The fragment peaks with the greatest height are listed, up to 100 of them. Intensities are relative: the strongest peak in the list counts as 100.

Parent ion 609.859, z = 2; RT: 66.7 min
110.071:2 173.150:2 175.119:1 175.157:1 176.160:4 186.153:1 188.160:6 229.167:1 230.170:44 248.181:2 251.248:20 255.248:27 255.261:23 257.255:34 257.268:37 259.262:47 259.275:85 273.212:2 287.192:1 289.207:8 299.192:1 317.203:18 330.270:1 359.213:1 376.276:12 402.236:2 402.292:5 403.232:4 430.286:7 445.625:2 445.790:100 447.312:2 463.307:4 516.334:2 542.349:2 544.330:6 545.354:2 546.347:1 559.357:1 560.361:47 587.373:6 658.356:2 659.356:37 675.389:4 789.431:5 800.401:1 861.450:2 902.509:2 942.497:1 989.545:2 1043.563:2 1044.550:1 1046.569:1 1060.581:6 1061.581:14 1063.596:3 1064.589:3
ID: (+229.16)-SINDPSK(+229.16) (very strong)
Theoretical neutral mass: 1217.7021 Da; Matched intensity: 31%; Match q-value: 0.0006; From protein: Heme-binding protein 2 (MGAL_10B078642, A0A8B6H3W8); Species: Mytilus galloprovincialis; Order not shown by the fragments: none
Labelled peaks: 230.17: cleaved tag | 289.21: a1 | 317.20: b1 | 376.28: y1 | 402.29: a2 | 430.29: b2 | 463.31: y2 | 516.33: a3 | 542.35: y3-H2O | 544.33: b3 | 560.36: y3 | 658.36: y4-NH3 | 659.36: b4 | 675.39: y4 | 789.43: y5 | 902.51: y6

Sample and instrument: Sample origin: Mytilus galloprovincialis. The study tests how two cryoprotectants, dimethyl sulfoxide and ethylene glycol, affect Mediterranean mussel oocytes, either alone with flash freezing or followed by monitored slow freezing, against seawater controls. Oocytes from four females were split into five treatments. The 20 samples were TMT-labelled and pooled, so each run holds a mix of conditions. The sample: material: oocytes; multiplexed conditions: seawater control, DMSO 1.5 M, ethylene glycol 1.5 M, each cryoprotectant with flash freezing or monitored slow freezing; fraction: 4. Digested with trypsin. MS used: LTQ Orbitrap Elite.